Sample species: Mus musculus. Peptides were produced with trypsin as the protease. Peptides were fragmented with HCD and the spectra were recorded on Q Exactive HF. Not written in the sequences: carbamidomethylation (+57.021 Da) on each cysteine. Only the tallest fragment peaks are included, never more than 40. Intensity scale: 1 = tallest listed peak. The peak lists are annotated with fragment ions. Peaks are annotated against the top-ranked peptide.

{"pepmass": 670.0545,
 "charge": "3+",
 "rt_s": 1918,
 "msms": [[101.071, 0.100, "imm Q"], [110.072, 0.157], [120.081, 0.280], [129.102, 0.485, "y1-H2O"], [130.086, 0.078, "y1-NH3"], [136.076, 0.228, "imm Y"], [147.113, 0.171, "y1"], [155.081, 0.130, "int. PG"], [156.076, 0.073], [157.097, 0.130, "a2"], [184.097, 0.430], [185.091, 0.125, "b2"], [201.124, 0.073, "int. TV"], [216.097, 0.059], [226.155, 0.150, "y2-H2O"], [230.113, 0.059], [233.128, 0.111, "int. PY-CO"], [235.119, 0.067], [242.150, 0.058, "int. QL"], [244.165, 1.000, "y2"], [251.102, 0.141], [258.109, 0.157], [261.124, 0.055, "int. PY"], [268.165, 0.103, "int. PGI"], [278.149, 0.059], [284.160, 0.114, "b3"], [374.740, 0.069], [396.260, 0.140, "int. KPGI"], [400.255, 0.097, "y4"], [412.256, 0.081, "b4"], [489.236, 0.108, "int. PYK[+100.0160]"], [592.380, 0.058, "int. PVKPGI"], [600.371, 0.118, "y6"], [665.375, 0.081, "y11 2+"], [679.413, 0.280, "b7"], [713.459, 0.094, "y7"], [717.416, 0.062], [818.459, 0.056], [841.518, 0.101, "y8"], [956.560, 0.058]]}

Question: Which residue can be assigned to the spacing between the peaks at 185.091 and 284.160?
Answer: Measured gap 99.069 versus residue mass 99.068: a match to valine (V).

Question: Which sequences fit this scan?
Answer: SPVKPGIPYK[+100.0160]QLTVGVPK
Conf.: 0.99

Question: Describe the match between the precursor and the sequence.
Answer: Theoretical m/z = 670.0541, thus error = +0.6 ppm.

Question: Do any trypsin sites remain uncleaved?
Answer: None.

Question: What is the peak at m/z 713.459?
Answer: m/z 713.459: y7, the last 7 residues (LTVGVPK), charge 1+.